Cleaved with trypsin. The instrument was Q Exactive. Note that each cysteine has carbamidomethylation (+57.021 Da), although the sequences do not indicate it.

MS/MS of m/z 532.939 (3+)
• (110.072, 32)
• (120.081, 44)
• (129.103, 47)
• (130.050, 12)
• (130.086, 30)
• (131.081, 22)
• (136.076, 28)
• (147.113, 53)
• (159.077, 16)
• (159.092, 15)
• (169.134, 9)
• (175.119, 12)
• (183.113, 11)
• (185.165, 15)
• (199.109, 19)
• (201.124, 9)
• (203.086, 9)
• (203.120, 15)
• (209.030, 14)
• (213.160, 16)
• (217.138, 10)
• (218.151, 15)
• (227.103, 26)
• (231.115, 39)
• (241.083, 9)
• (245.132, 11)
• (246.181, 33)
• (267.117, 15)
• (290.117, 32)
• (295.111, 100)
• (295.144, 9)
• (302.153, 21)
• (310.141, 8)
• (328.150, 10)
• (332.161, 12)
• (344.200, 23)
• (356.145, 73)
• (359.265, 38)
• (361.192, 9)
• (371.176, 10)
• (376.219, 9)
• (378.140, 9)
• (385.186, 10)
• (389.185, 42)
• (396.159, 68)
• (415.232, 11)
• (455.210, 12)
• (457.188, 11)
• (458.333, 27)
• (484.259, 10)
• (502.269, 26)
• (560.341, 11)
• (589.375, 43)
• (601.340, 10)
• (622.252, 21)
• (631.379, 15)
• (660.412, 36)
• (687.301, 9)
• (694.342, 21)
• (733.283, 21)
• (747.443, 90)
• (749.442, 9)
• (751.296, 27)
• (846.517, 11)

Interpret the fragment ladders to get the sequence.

The neutral mass of the precursor (m/z 532.939, 3+) is 1595.795 Da.

Take water plus a proton (19.018) as the start and read the y series from the C-terminus:
y1 147.113: +128.095 = K
y2 246.181: +99.068 = V
y3 359.265: +113.084 = L/I
y4 458.333: +99.068 = V
y5 589.375: +131.042 = M
y6 660.412: +71.037 = A
y7 747.443: +87.031 = S
y8 846.517: +99.074 = V
Remaining mass between the last y ion and MH+: 750.29 = a gap that this step does not resolve

b series, N-terminal end first, starting from the mass of a proton (1.007):
b2 295.111: +294.104 = a gap that may be F + M(+15.99), or M + Y (this step gives no order)
b3 396.159: +101.048 = T
b5 622.252: +226.093 = a gap that may be E + P (this step gives no order)
b6 751.296: +129.044 = E

Reading, N- to C-terminus: <294.104>T<226.093>EVSAMVLVK (unresolved stretches are given as masses). L = Leu or Ile.

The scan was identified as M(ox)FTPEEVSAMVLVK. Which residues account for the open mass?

- M(ox)F: calculated 294.104, observed 294.104
- PE: calculated 226.095, observed 226.093
The whole peptide comes to 1595.794 Da, against 1595.795 measured.

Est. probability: 0.99
Interpreted peaks: 120.081 imm F, 129.103 y1-H2O, 130.086 y1-NH3, 131.081 int. SA-CO, 147.113 y1, 159.077 int. SA, 185.165 int. VL-CO, 199.109 int. TP, 203.086 int. AM, 213.160 int. VL, 227.103 int. PE, 231.115 b2-CH4SO, 246.181 y2, 267.117 a2, 290.117 int. SAM, 295.111 b2, 302.153 int. AMV, 310.141 int. TPE-H2O, 328.150 int. TPE, 332.161 b3-CH4SO, 344.200 int. MVL, 356.145 int. PEE, 359.265 y3, 389.185 int. VSAM, 396.159 b3, 455.210 int. PEEV, 458.333 y4, 589.375 y5, 622.252 b5, 660.412 y6, 687.301 b6-CH4SO, 733.283 b6-H2O, 747.443 y7, 751.296 b6, 846.517 y8